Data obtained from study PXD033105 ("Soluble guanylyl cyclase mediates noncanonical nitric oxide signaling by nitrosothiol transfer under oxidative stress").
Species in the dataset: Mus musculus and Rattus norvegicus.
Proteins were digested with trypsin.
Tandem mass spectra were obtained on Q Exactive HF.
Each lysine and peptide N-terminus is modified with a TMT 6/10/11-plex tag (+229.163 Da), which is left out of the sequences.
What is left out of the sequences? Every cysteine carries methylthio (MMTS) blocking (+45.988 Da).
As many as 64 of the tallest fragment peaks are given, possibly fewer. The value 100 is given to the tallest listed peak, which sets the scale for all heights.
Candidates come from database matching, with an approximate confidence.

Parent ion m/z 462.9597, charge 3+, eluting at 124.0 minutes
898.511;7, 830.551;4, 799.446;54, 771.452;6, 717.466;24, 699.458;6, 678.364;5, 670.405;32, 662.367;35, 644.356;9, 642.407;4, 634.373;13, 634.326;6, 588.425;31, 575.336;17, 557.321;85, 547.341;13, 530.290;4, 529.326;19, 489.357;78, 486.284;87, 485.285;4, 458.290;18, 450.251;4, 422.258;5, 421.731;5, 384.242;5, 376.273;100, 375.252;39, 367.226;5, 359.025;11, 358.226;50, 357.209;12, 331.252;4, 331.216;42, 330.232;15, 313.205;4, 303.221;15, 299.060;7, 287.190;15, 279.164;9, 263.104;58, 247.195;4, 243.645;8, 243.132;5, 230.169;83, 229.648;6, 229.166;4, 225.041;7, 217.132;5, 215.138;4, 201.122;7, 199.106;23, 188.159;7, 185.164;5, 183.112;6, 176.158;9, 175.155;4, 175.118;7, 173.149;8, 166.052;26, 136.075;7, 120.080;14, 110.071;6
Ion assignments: 376.273: y1, 489.357: y2, 588.425: y3, 717.466: y4, 830.551: y5, 358.226: b1, 486.284: b2, 557.321: b3, 670.405: b4, 799.446: b5, 898.511: b6, 699.458: y4-H2O, 330.232: a1, 458.290: a2, 529.326: a3, 642.407: a4, 771.452: a5, 215.138: internal LE-CO, 243.132: internal LE, 230.169: intact tag
Rank 1: QQALEVIK
Estimated probability: 0.99
Modified residues: only the fixed ones | Error: -5.4 ppm | Intensity explained: 58% | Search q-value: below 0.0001 | Residues the ladder does not order: none